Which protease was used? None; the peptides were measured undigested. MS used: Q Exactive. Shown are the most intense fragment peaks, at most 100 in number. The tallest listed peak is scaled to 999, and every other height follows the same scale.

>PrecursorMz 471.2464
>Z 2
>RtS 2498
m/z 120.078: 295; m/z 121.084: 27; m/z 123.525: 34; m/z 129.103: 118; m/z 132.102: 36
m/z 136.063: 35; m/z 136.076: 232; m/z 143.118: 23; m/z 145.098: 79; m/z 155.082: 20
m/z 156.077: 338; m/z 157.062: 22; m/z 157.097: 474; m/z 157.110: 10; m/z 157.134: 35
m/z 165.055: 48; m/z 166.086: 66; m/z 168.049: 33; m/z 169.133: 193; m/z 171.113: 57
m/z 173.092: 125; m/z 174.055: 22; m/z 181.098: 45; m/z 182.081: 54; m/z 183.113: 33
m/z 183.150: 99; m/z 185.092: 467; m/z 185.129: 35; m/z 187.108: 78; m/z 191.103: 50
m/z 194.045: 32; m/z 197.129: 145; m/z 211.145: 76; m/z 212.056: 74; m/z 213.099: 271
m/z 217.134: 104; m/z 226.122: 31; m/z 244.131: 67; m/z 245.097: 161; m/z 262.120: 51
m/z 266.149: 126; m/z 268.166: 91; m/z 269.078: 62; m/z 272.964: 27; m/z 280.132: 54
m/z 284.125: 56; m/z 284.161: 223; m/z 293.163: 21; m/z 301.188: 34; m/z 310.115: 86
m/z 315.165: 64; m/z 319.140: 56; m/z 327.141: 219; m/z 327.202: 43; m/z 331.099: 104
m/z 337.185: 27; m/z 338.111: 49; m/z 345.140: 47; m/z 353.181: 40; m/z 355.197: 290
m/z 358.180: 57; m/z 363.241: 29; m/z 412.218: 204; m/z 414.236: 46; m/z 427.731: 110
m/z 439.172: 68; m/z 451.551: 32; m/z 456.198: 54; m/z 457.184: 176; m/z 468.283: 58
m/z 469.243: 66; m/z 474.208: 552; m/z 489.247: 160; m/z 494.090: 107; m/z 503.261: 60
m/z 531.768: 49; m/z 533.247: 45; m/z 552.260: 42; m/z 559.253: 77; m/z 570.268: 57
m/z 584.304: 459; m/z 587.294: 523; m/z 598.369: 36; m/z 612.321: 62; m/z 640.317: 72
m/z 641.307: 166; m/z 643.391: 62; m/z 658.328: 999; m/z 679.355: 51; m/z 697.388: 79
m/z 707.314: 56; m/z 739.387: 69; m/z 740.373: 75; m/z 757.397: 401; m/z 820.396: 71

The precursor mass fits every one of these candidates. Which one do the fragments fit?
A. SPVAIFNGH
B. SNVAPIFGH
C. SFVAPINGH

Final answer: A, SPVAIFNGH.

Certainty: 99%
Explained peaks: 120.078 (immonium F) | 143.118 (VA-CO internal) | 156.077 (y1) | 157.097 (a2) | 157.134 (AI-CO internal) | 169.133 (PV-CO internal) | 171.113 (VA internal) | 185.092 (b2) | 185.129 (AI internal) | 197.129 (PV internal) | 213.099 (y2) | 262.120 (FN internal) | 266.149 (b3-H2O) | 268.166 (PVA internal) | 284.161 (b3) | 310.115 (y3-NH3) | 319.140 (FNG internal) | 327.141 (y3) | 327.202 (a4) | 337.185 (b4-H2O) | 355.197 (b4) | 427.731 (y8^2+) | 456.198 (y4-H2O) | 457.184 (y4-NH3) | 468.283 (b5) | 474.208 (y4) | 570.268 (y5-NH3) | 587.294 (y5) | 641.307 (y6-NH3) | 658.328 (y6) | 740.373 (y7-NH3) | 757.397 (y7)